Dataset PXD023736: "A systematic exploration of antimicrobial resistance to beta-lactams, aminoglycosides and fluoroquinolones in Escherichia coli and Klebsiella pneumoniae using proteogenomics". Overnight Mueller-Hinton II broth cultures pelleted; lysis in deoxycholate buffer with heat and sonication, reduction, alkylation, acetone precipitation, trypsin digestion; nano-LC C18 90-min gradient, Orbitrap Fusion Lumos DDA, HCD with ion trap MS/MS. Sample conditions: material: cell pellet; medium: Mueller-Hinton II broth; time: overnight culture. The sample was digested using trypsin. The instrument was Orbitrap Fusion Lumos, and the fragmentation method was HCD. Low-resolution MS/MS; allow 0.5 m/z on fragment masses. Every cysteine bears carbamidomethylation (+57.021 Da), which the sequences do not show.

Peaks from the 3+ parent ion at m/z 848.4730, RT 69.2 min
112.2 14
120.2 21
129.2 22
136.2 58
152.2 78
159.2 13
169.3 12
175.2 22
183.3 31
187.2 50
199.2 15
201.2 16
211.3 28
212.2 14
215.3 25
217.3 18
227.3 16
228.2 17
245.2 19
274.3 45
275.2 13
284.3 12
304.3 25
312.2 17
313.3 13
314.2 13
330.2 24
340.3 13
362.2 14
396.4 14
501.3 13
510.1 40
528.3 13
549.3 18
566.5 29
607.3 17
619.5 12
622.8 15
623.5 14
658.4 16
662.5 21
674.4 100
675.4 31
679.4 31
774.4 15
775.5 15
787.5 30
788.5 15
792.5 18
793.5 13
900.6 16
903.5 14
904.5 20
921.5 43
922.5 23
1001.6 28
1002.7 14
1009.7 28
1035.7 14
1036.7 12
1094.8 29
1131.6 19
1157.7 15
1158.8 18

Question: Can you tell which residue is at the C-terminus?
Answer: Lysine (K).

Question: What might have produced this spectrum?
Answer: QHNDAILEPLIAAGVTLLPNTSGAK (prob. 90%)

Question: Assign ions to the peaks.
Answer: 674.4 is y7 | 921.5 is b8 | 510.1 is b9++ | 679.4 is b6 | 675.4 is y7 M+1 | 787.5 is y8 | 1001.6 is y10 | 922.5 is b8 M+1 | 129.2 is y1-H2O | 904.5 is b8-NH3 | 1131.6 is b10 | 792.5 is b7 | 549.3 is b5-NH3 | 900.6 is y9 | 201.2 is y2-NH3 | 658.4 is b12++ | 788.5 is y8 M+1 | 774.4 is b7-H2O | 1157.7 is y12 | 1002.7 is y10 M+1 | 903.5 is b8-H2O | 362.2 is y4 | 275.2 is y3 | 340.3 is b6++

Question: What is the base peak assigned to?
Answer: The ion y7 gives the peak at m/z 674.4; it corresponds to the last 7 residues (PNTSGAK), charge 1+.

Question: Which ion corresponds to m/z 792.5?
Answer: The peak at m/z 792.5 is b7: the first 7 residues (QHNDAIL), charge 1+.

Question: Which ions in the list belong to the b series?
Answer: b6, b7, b8, b9, b10 and b12.

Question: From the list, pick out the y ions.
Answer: y3, y4, y7, y8, y9, y10 and y12.